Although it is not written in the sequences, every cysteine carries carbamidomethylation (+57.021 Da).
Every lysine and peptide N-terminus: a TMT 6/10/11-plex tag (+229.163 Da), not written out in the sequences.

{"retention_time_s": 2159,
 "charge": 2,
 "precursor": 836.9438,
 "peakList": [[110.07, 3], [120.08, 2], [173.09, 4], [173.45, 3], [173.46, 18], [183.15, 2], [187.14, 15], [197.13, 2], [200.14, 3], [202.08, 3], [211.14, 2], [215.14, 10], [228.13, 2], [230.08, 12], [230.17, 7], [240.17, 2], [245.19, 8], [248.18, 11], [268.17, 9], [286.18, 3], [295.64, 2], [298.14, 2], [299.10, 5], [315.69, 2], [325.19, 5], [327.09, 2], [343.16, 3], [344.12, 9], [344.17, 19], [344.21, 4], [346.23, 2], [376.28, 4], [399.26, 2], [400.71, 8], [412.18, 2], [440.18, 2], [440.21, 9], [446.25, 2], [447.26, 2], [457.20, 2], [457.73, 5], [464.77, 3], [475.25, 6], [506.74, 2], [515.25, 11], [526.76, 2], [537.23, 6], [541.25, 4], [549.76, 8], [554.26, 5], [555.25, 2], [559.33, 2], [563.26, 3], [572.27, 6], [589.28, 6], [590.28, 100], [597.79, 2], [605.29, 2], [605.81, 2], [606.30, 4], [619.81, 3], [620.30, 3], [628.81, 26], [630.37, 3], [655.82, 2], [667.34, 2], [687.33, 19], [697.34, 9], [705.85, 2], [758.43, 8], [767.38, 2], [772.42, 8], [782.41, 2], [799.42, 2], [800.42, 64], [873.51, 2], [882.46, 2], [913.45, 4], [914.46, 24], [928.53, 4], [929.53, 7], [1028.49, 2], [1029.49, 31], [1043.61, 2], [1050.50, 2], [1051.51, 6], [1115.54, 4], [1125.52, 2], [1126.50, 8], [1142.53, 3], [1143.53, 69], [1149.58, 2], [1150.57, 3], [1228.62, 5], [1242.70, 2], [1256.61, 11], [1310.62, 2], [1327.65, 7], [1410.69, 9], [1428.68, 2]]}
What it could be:
1. NMDPLNDNIATLL - 99%
Mods: only the fixed ones | Precursor mass error: +1.5 ppm | Intensity explained: 67% | Cleavages seen: 11 of 12 | Source protein: Myosin-9 (MYH9, P35579) | Species: Homo sapiens | Neutral mass: 1671.873 Da | Cleavage: one end was not made by the enzyme | Residues the ladder does not order: none
What each peak is: 245.19 -> y2; 346.23 -> y3; 344.21 -> b1; 475.25 -> b2; 590.28 -> b3; 687.33 -> b4; 800.42 -> b5; 914.46 -> b6; 1029.49 -> b7; 1143.53 -> b8; 1256.61 -> b9; 1327.65 -> b10; 399.26 -> y4-H2O; 572.27 -> b3-H2O; 782.41 -> b5-H2O; 1125.52 -> b8-H2O; 1126.50 -> b8-NH3; 1310.62 -> b10-NH3; 1410.69 -> b11-H2O; 447.26 -> a2; 772.42 -> a5; 1115.54 -> a8; 1228.62 -> a9; 173.09 -> int. AT; 183.15 -> int. PL-CO; 187.14 -> int. TL-CO; 197.13 -> int. TL-H2O; 200.14 -> int. LN-CO; 202.08 -> int. ND-CO; 211.14 -> int. PL; 215.14 -> int. TL; 228.13 -> int. LN; 230.08 -> int. ND; 268.17 -> int. IAT-H2O; 286.18 -> int. IAT; 325.19 -> int. PLN; 343.16 -> int. LND; 344.12 -> int. NDN; 440.21 -> int. DPLN; 457.20 -> int. LNDN; 554.26 -> int. PLNDN; 667.34 -> int. PLNDNI; 230.17 -> tag ion

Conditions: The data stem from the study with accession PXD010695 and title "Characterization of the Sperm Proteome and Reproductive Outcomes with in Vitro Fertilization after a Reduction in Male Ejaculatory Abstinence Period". The sample under study is from Homo sapiens. The sample: material: sperm from semen; clinical group: normal. Cleavage enzyme: trypsin. Mass spectrometer: Orbitrap Fusion. Fragmentation method: HCD.